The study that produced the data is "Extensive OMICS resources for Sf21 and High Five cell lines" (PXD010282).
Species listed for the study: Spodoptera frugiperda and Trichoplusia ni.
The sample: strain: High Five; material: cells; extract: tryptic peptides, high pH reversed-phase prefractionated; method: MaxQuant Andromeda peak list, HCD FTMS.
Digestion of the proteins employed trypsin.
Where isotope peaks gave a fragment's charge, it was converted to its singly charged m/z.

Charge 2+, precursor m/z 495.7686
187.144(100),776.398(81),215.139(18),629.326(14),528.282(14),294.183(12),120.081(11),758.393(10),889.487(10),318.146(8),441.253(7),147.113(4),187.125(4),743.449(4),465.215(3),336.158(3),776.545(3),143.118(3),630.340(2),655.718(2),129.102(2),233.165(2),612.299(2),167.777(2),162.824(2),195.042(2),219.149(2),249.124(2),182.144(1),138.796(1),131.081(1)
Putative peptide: TLFTSFFK (very strong)
PTMs: none
Molecular formula: C50H71N9O12
Bonds covered: 7 of 7
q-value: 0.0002
Precursor neutral mass: 989.523 Da
Order not shown by the fragments: none
Peak identities:
120.081: Imm-F
129.102: y1-H2O
147.113: y1
187.144: a2
215.139: b2
249.124: int(FT)
294.183: y2
318.146: int(FTS-H2O)
336.158: int(FTS)
441.253: y3
528.282: y4
612.299: y5-NH3
629.326: y5
758.393: y6-H2O
776.398: y6
889.487: y7